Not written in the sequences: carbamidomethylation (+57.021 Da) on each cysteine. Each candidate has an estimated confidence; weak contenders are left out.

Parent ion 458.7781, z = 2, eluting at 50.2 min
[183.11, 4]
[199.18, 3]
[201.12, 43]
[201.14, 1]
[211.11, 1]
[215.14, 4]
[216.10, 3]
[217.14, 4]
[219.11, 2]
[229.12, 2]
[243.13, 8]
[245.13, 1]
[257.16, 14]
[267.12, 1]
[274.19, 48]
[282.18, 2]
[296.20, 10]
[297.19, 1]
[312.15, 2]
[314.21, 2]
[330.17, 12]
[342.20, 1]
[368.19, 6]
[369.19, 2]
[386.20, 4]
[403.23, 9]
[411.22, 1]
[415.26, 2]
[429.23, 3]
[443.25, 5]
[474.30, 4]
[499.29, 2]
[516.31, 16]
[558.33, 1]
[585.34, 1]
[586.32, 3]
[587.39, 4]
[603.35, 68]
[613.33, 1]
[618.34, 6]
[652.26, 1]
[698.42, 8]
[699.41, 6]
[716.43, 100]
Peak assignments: 183.11 -> b2-H2O+ | 201.12 -> b2+ | 211.11 -> int. EV-H2O | 215.14 -> int. LE-CO | 229.12 -> int. EV | 243.13 -> int. LE | 257.16 -> y2-NH3+ | 274.19 -> y2+ | 296.20 -> b3-H2O+ | 312.15 -> int. SLE-H2O | 314.21 -> b3+ | 330.17 -> int. SLE | 342.20 -> int. LEV | 386.20 -> y3-NH3+ | 403.23 -> y3+ | 415.26 -> y7++ | 429.23 -> int. SLEV | 443.25 -> int. LSLE | 499.29 -> y4-NH3+ | 516.31 -> y4+ | 585.34 -> y5-H2O+ | 586.32 -> y5-NH3+ | 603.35 -> y5+ | 698.42 -> y6-H2O+ | 716.43 -> y6+
Possible peptides:
#1 SILSLEVR (confident, 99%)
Molecular formula: C40H73N11O13
Bonds covered: 6 of 7
Order taken from the database: V7-R8

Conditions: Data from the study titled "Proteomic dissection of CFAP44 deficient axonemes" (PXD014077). This sample is of Leishmania mexicana MHOM/GT/2001/U1103 origin. The sample: strain: MHOM/GT/2001/U1103 Cas9 T7; material: flagellar skeletons (axonemes) of promastigotes; genotype: parental (Cas9 T7); extract: detergent- and salt-insoluble flagellar skeleton fraction. Proteolytic enzyme: trypsin. The instrument in this experiment was Q Exactive; ions were fragmented by HCD.